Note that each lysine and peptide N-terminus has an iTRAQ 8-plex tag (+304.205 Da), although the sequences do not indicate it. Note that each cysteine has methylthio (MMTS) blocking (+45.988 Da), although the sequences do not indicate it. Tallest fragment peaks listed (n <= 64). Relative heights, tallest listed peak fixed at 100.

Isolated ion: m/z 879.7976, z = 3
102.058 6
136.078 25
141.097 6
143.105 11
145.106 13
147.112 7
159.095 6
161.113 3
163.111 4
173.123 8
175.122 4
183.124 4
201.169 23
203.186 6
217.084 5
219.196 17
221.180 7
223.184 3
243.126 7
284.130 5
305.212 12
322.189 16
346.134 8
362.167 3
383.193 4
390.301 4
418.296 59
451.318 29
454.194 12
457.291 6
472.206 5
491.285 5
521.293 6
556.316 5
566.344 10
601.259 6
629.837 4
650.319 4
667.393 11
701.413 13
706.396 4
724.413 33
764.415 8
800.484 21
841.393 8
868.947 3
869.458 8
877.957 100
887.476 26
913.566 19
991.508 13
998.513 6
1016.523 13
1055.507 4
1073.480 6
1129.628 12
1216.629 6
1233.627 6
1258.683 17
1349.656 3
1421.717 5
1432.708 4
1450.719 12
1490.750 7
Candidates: {"LPGEVISEEYSLEYGTDK": "secure"}
Calculated mass: 2636.3683 Da
Precursor error: +1.0 ppm
Explained intensity: 39%
Measured neutral mass: 2636.371 Da
What each peak is: 217.084 is internal SE, 305.212 is intact tag, 383.193 is internal PGEV, 390.301 is a1+, 418.296 is b1+, 451.318 is y1+, 566.344 is y2+, 667.393 is y3+, 701.413 is b4+, 724.413 is y4+, 800.484 is b5+, 887.476 is y5+, 913.566 is b6+, 998.513 is y6-H2O+, 1016.523 is y6+, 1216.629 is y8+, 1258.683 is b9+

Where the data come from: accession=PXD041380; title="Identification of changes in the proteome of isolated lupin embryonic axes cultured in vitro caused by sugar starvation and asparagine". The study's record names Lupinus albus and Lupinus mutabilis. Recorded for this sample: material: embryonic axes; time: 96 h in vitro culture; medium: Heller medium. The digestion used trypsin. Instrument for these spectra: Q Exactive.